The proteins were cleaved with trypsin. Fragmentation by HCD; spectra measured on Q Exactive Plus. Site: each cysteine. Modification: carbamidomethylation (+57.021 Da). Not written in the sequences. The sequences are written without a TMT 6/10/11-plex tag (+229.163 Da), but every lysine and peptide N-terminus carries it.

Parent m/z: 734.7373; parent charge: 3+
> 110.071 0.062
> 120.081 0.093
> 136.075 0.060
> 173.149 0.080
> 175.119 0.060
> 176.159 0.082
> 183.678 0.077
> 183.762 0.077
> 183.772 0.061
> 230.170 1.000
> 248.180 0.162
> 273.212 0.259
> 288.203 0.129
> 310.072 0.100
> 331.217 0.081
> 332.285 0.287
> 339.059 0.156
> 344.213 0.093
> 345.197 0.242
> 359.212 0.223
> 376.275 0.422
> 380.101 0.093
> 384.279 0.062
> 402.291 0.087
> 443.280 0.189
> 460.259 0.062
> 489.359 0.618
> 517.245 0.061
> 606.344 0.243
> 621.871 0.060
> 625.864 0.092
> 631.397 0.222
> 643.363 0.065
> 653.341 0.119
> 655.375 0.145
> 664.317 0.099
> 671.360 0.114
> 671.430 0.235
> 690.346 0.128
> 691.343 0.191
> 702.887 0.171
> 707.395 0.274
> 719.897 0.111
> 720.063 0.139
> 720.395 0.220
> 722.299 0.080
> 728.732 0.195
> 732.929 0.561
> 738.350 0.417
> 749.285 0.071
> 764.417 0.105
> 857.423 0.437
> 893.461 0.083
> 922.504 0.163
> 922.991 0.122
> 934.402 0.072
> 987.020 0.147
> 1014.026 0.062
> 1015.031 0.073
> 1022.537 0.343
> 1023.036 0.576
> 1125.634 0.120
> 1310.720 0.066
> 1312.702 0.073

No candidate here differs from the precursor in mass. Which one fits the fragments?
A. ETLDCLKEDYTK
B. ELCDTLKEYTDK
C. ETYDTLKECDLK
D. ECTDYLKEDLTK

ETYDTLKECDLK, listed as C.

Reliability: 99%
Identified fragments:
intact tag	230.170
y2	489.359
y8(2+)	732.929
b10(2+)	857.423
y1	376.275
b4	738.350
b1	359.212
p-H2O(3+)	728.732
y11(2+)	922.504
b7(2+)	655.375
b8(2+)	719.897
y4	764.417
y6(2+)	625.864
y5	893.461
a1	331.217
b2	460.259
imm(Y)	136.075